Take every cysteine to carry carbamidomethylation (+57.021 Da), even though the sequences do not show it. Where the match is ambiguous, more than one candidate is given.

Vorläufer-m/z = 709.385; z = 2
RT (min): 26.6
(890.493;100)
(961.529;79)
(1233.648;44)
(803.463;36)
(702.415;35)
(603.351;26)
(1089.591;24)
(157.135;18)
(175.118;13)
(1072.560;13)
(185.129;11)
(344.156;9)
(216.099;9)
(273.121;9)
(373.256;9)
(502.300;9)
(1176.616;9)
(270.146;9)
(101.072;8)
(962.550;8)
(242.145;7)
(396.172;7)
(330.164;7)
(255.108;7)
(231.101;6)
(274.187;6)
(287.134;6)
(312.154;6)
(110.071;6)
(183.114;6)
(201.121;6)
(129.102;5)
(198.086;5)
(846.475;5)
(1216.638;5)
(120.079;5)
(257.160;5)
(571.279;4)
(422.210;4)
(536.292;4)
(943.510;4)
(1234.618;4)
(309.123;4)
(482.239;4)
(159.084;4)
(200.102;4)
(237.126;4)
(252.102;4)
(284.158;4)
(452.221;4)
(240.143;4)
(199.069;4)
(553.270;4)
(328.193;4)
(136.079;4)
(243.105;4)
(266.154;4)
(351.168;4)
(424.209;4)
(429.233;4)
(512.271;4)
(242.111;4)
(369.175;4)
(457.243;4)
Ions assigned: y1 at 175.118; y2 at 274.187; y3 at 373.256; y4 at 502.300; y5 at 603.351; y6 at 702.415; y7 at 803.463; y8 at 890.493; y9 at 961.529; y10 at 1089.591; y11 at 1176.616; y12 at 1233.648; b2 at 185.129; b5 at 457.243; y2-NH3 at 257.160; y9-H2O at 943.510; y10-NH3 at 1072.560; y10-H2O++ at 536.292; a2 at 157.135; SQ-H2O internal at 198.086; QA internal at 200.102; SQ internal at 216.099; GSQ-H2O internal at 255.108; GSQ internal at 273.121; SQA internal at 287.134; VTE-H2O internal at 312.154; VTE internal at 330.164; GSQA internal at 344.156; VTEV internal at 429.233; imm Q at 101.072
Peptide: ALGSQASTVTEVVR
Match confidence: almost certain
Also possible: none
Molecular formula: C59H104N18O22; Calculated monoisotopic mass: 1416.7573 Da; Intensity explained: 76%; Backbone bonds with an ion: 12 of 13; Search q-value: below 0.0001; Measured neutral mass: 1416.755 Da; Residues the ladder does not order: A1-L2

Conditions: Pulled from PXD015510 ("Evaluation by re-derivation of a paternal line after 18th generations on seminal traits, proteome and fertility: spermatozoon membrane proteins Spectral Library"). Derived from Oryctolagus cuniculus cuniculus. Recorded for this sample: strain: paternal line R; material: spermatozoa. The digest was prepared with trypsin. Instrument: TripleTOF 5600.